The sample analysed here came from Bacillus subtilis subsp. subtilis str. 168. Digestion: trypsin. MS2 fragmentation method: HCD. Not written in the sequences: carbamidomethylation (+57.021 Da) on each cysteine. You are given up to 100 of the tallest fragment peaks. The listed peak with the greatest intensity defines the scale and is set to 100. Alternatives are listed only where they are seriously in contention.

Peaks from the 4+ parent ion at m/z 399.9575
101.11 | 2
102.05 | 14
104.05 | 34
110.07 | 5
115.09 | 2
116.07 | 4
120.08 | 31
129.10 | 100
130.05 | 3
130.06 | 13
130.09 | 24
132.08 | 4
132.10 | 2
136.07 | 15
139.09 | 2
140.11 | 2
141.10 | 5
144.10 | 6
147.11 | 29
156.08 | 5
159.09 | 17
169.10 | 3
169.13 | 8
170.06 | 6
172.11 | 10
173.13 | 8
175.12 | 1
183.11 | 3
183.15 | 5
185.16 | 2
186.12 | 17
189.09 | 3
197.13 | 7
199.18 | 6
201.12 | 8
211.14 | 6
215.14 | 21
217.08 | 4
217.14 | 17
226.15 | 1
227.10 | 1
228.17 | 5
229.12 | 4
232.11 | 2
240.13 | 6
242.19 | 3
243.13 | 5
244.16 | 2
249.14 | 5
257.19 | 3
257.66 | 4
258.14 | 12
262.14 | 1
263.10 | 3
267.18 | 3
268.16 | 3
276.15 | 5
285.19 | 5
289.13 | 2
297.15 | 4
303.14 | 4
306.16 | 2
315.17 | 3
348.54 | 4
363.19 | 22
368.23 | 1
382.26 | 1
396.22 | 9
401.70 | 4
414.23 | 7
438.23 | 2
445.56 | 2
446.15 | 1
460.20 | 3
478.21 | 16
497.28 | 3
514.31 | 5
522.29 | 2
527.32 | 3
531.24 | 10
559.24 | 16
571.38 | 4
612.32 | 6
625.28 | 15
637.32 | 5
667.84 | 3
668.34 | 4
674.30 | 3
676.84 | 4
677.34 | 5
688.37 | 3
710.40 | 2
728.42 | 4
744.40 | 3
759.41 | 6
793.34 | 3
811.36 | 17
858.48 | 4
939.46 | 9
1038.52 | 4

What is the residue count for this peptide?
Length: 13 residues.

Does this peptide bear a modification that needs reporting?
Yes. Reportable: deamidation on N10.

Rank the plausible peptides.
MLEGKVKWFN[Deamidated]SEK (prob. 99%)

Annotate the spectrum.
immonium K: 101.11
immonium E: 102.05
immonium M: 104.05
immonium F: 120.08
y1-H2O+: 129.10
y1-NH3+: 130.09
y1+: 147.11
immonium W: 159.09
a2+: 217.14
y2-H2O+: 258.14
y2+: 276.15
GKV internal: 285.19
EGK-H2O internal: 297.15
EGK internal: 315.17
y3+: 363.19
EGKV internal: 414.23
y4-H2O+: 460.20
y4+: 478.21
y10++: 612.32
y5+: 625.28
y11-H2O++: 667.84
y11-H2O++ isotope: 668.34
y11++: 676.84
y11++ isotope: 677.34
y6-H2O+: 793.34
y6+: 811.36
y7+: 939.46
y8+: 1038.52